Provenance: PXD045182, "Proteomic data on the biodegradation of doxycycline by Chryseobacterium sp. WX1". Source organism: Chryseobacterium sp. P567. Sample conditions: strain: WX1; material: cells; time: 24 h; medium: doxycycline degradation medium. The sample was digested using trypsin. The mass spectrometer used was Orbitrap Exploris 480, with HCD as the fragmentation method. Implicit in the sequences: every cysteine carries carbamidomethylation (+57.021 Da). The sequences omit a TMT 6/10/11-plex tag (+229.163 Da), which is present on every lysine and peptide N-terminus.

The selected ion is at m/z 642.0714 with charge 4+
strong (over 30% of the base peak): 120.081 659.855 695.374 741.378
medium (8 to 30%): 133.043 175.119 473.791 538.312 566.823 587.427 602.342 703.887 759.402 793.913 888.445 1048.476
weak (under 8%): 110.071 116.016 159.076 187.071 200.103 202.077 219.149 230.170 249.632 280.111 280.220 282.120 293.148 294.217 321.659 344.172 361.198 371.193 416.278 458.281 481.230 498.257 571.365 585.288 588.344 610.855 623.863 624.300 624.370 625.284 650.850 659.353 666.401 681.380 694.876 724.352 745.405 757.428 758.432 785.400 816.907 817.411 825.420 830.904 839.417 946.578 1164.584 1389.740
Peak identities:
ion	m/z
H immonium	110.07
F immonium	120.08
C(cam) immonium	133.04
int(EG-CO)	159.08
y1+	175.12
int(EG)	187.07
int(AQ)	200.10
whole tag	230.17
y3++	249.63
int(GSH)	282.12
y4++	293.15
b1++	294.22
y5++	321.66
y2-NH3+	344.17
y2+	361.20
y6++	371.19
b3++	416.28
b4++	473.79
y3-NH3+	481.23
y3+	498.26
b5++	538.31
b6++	566.82
y4+	585.29
b1+	587.43
b7++	602.34
y5-NH3+	625.28
b8-H2O++	650.85
b8++	659.86
b9++	695.37
y6-NH3+	724.35
y6+	741.38
b10++	759.40
b11-NH3++	830.90
b11++	839.42
y7+	888.45
b4+	946.58
y8+	1048.48
b9+	1389.74
Candidates:
1. KPFDEGADAQCFVGSHWR [very strong, 99%]
Formula: C109[13C]8H171N29[15N]2O32S
Monoisotopic mass: 2564.2636 Da
Mass error: -2.8 ppm
Intensity explained: 82%
Cleavages seen: 16 of 17
Measured neutral mass: 2564.256 Da
Peptide ends: one end was not made by the enzyme
Residues whose order the peaks leave open: P2-F3